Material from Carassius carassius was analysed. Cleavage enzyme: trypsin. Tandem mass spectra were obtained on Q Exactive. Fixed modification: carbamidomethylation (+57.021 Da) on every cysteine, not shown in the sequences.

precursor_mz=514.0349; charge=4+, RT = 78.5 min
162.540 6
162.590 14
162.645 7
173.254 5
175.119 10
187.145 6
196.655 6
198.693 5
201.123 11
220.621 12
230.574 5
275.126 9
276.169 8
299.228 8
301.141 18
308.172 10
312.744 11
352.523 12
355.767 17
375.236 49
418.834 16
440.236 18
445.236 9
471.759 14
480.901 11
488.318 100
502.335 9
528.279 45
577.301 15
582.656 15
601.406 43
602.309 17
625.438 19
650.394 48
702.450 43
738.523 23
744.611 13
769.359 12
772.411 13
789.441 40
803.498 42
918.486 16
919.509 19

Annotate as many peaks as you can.
y1 at 175.12, y3²⁺ at 220.62, b3 at 308.17, y8³⁺ at 352.52, y3 at 440.24, b4 at 445.24, y8²⁺ at 528.28, y4 at 577.30, y14³⁺ at 582.66, b7 at 772.41, y6 at 789.44, y7 at 918.49

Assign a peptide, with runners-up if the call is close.
AVHHVLDIIHEVLHHQR [high]

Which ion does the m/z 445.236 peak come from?
m/z 445.236 represents b4, namely the first 4 residues (AVHH), charge 1+.

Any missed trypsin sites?
Count: 0.